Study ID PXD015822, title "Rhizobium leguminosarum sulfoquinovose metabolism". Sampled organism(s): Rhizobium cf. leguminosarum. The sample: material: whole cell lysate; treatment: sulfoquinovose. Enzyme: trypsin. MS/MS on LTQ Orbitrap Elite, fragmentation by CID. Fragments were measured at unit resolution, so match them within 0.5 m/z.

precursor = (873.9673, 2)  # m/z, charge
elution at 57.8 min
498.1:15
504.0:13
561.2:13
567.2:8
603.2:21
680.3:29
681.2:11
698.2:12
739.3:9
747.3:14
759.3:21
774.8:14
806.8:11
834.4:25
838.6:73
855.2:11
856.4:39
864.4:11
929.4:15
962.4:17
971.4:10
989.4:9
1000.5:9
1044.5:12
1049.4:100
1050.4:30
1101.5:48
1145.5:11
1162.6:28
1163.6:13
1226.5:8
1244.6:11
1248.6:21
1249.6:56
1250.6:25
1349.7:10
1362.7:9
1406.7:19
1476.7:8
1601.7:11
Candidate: AAQNLSISQSSVTEALK
ID confidence: secure, 99%
Formula: C73H127N21O28
Precursor mass error: +2.3 ppm
Peak assignments: 498.1 is b5 | 561.2 is y5 | 567.2 is b6-H2O | 680.3 is b7-H2O | 698.2 is b7 | 739.3 is y14++ | 747.3 is y7 | 834.4 is y8 | 838.6 is y16++ | 962.4 is y9 | 1000.5 is b10 | 1049.4 is y10 | 1050.4 is y10 13C | 1145.5 is y11-NH3 | 1162.6 is y11 | 1163.6 is y11 13C | 1249.6 is y12 | 1250.6 is y12 13C | 1362.7 is y13 | 1476.7 is y14